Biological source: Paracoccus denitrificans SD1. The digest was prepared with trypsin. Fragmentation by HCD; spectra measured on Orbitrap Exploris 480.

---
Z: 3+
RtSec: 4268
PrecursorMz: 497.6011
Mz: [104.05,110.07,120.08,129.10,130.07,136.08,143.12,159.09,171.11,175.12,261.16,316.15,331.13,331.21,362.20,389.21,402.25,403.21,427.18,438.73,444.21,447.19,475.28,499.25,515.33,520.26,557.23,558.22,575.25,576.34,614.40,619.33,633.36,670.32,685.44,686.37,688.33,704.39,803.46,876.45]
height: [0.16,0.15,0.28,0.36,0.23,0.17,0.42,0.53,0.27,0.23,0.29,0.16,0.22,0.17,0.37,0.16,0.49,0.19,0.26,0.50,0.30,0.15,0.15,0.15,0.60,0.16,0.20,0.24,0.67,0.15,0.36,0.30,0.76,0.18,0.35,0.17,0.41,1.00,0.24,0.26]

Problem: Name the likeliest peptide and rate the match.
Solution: QSDLMIVAGTLTNK (99%)

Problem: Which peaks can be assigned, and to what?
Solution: Imm-M (104.05), y1-H2O (129.10), VA-CO internal (143.12), VA internal (171.11), y2 (261.16), SDL internal (316.15), b3 (331.13), y3 (362.20), b4-NH3 (427.18), b4 (444.21), SDLM internal (447.19), y4 (475.28), b5-H2O (557.23), b5-NH3 (558.22), b5 (575.25), y5 (576.34), y6 (633.36), b6-H2O (670.32), b6 (688.33), y7 (704.39), y8 (803.46)

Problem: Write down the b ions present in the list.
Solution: b3, b4, b5 and b6.

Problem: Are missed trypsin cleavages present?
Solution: The peptide contains none.

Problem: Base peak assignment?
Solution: What appears at m/z 704.39 is y7, namely the last 7 residues (AGTLTNK), charge 1+.

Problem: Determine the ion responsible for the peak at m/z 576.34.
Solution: The peak at m/z 576.34 is the ion y5, which here means the last 5 residues (TLTNK), charge 1+.